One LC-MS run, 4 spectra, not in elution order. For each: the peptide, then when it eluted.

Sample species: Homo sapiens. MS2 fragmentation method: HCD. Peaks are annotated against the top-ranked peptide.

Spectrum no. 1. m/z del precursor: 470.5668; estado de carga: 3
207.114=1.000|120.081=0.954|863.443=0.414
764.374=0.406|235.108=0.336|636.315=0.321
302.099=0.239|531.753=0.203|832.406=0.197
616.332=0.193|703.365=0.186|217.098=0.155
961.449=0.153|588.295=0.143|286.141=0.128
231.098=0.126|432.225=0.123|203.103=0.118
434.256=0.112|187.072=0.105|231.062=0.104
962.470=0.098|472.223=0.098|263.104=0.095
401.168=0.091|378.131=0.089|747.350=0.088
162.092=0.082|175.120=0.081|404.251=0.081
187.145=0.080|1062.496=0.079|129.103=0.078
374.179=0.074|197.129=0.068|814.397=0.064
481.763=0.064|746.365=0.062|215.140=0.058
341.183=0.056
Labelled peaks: 404.251 (y3 +KEK), 616.332 (y5 +PD), 703.365 (y6 +S), 832.406 (y7 +E), 961.449 (y8 +E), 1062.496 (y9 +T), 531.753 (y9^2), 588.295 (y10^2 +L), 235.108 (b2 +SF), 129.103 (y1-H2O), 814.397 (y7-H2O), 472.223 (y8-H2O^2), 217.098 (b2-H2O), 207.114 (a2), 187.145 (LT-CO internal), 197.129 (LT-H2O internal), 203.103 (TE-CO internal), 215.140 (LT internal), 231.098 (TE internal), 341.183 (PDK internal), 120.081 (immonium F)
Sequence: SFLTEESPDKEK
Match confidence: 0.99
tR = 32.1 min

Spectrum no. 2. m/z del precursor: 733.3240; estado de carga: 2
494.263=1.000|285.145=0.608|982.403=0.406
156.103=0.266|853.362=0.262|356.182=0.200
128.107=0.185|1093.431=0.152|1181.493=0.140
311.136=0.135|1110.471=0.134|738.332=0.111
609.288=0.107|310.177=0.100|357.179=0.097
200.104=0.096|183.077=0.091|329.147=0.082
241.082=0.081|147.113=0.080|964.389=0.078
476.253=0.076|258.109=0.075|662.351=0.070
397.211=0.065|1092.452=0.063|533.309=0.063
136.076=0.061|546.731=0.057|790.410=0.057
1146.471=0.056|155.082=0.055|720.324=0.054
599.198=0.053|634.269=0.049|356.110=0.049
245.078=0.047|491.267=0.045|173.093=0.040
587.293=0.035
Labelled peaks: 147.113 (y1 +K), 310.177 (y2 +Y), 397.211 (y3 +S), 494.263 (y4 +P), 609.288 (y5 +D), 738.332 (y6 +E), 853.362 (y7 +D), 982.403 (y8 +E), 1110.471 (y9 +Q), 1181.493 (y10 +A), 156.103 (b1 +[+42.0106]-L), 285.145 (b2 +E), 356.182 (b3 +A), 476.253 (y4-H2O), 720.324 (y6-H2O), 964.389 (y8-H2O), 1092.452 (y9-H2O), 1093.431 (y9-NH3), 546.731 (y9-H2O^2), 128.107 (a1), 200.104 (AQ internal), 245.078 (ED internal), 258.109 (QE internal), 311.136 (EAQ-H2O internal), 329.147 (EAQ internal), 136.076 (immonium Y)
Sequence: [+42.0106]-LEAQEDEDPSYK
Match confidence: 0.99
tR = 34.3 min

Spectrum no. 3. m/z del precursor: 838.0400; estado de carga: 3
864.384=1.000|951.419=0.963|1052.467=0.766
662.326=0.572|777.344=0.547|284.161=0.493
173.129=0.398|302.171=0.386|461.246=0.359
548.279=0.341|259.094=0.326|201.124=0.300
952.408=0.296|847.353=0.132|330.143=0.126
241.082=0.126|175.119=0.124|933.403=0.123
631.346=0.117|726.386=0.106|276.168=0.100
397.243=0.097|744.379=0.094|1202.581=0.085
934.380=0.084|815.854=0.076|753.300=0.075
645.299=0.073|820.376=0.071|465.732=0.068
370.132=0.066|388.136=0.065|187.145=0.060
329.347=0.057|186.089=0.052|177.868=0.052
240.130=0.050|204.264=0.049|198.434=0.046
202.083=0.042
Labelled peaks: 175.119 (y1 +R), 276.168 (y2 +T), 461.246 (y4 +GQ), 548.279 (y5 +S), 662.326 (y6 +N), 777.344 (y7 +D), 864.384 (y8 +S), 951.419 (y9 +S), 1052.467 (y10 +T), 201.124 (b2 +SL), 302.171 (b3 +T), 744.379 (b8), 645.299 (y6-NH3), 847.353 (y8-NH3), 933.403 (y9-H2O), 934.380 (y9-NH3), 284.161 (b3-H2O), 397.243 (b4-H2O), 726.386 (b8-H2O), 173.129 (a2), 186.089 (GQ internal), 202.083 (NS internal), 241.082 (EE-H2O internal), 259.094 (EE internal), 330.143 (GSGQ internal), 388.136 (EEE internal)
Sequence: SLTLGSGQAEEEEETSSDNSGQTR
Match confidence: 0.99
tR = 33.5 min

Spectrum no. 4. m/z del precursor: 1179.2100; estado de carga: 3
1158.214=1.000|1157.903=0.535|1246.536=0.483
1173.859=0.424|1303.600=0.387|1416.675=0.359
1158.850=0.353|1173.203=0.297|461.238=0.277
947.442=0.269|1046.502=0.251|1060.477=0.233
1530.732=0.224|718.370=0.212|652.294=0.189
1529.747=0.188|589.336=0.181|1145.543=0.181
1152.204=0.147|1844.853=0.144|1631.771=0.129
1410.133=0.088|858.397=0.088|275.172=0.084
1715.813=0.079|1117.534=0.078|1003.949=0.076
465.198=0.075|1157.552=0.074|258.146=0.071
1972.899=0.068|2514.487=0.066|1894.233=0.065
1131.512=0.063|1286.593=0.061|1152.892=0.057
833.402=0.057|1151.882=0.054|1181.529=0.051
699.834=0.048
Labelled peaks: 275.172 (y2 +QK), 461.238 (y4 +GE), 589.336 (y5 +K), 718.370 (y6 +E), 833.402 (y7 +D), 947.442 (y8 +N), 1046.502 (y9 +V), 1303.600 (y11 +EQ), 1416.675 (y12 +I), 1003.949 (y17^2), 1145.543 (y20^2 +GLL), 1060.477 (b9), 1131.512 (b10 +A), 1246.536 (b11 +D), 652.294 (b12^2 +G), 1529.747 (b14 +LL), 1715.813 (b16 +GE), 858.397 (b16^2), 1844.853 (b17 +E), 1972.899 (b18 +Q), 1181.529 (b21^2 +M[+15.9949]IE), 258.146 (y2-NH3), 1157.552 (y10-NH3), 1286.593 (y11-NH3), 699.834 (y12-H2O^2), 1173.203 (precursor-H2O^3)
Sequence: EGTLREDVC[+57.0215]ADGLLGEEQM[+15.9949]IEQVNDEKGEQK
Match confidence: 0.90
tR = 47.8 min